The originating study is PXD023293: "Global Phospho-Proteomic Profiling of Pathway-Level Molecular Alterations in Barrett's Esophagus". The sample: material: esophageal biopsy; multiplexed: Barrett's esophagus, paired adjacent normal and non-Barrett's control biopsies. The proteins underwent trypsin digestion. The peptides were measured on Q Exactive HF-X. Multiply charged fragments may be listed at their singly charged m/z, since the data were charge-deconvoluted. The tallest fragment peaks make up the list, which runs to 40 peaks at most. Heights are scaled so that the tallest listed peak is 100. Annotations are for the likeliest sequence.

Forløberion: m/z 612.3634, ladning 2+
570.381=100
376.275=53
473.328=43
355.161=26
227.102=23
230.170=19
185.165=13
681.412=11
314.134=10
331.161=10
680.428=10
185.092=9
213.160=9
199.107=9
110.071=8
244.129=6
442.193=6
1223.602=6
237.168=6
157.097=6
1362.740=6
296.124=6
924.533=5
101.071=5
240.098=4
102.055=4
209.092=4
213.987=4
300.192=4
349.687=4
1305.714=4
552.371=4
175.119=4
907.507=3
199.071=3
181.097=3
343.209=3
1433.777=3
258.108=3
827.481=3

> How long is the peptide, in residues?
A total of 9 residues.

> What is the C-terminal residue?
It is lysine (K).

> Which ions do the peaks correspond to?
| m/z | ion |
|---|---|
| 101.071 | imm(Q) |
| 102.055 | imm(E) |
| 157.097 | internal-SP-CO |
| 185.092 | internal-SP |
| 185.165 | a2 |
| 199.107 | internal-PE-CO |
| 209.092 | internal-PE-H2O |
| 213.160 | b2 |
| 227.102 | internal-PE |
| 230.170 | intact tag |
| 240.098 | internal-EQ-H2O |
| 258.108 | internal-EQ |
| 296.124 | internal-SPE-H2O |
| 300.192 | b3 |
| 314.134 | internal-SPE |
| 355.161 | internal-PEQ |
| 376.275 | y1 |
| 442.193 | internal-SPEQ |
| 473.328 | y2 |
| 552.371 | y3-H2O |
| 570.381 | y3 |
| 680.428 | y4-H2O |
| 681.412 | y4-NH3 |
| 827.481 | y5 |
| 907.507 | y6-NH3 |
| 924.533 | y6 |

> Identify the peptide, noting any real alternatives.
LVSPEQPPK(+229.16)
ID confidence: 99%

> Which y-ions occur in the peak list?
y1, y2, y3, y5 and y6.

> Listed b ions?
b2 and b3.